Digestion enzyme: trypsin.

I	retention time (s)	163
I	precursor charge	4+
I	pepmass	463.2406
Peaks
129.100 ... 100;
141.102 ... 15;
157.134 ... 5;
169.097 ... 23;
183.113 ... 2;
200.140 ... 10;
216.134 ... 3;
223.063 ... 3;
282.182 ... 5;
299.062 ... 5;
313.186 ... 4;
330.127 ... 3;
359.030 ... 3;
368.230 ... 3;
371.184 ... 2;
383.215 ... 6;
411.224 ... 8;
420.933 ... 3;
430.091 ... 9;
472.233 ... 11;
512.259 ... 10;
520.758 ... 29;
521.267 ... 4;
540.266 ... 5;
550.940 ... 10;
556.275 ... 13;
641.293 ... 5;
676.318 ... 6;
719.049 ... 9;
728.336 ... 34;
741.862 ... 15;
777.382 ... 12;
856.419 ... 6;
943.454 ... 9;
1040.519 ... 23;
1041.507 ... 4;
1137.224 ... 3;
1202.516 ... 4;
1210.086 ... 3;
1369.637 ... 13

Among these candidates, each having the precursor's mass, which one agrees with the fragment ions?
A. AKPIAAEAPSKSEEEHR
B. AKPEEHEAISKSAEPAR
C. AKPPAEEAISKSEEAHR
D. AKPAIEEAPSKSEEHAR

D. The b and y ion matches total 4 for A, 3 for B, 10 for C and 17 for D.

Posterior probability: 99%
Peak identities: int PA-CO (141.102) | int PA (169.097) | b(2)-NH3 (183.113) | b(2) (200.140) | int SK (216.134) | int PAI (282.182) | int PSK (313.186) | int EEA (330.127) | b(4) (368.230) | y(10) 3+ (371.184) | y(3) (383.215) | int PAIE (411.224) | y(8) 2+ (472.233) | y(4) (512.259) | y(9) 2+ (520.758) | int PAIEE (540.266) | y(15) 3+ (550.940) | y(10) 2+ (556.275) | y(5) (641.293) | y(12)-H2O 2+ (676.318) | y(6) (728.336) | y(13) 2+ (741.862) | y(14) 2+ (777.382) | y(7) (856.419) | y(8) (943.454) | y(9) (1040.519) | y(12) (1369.637)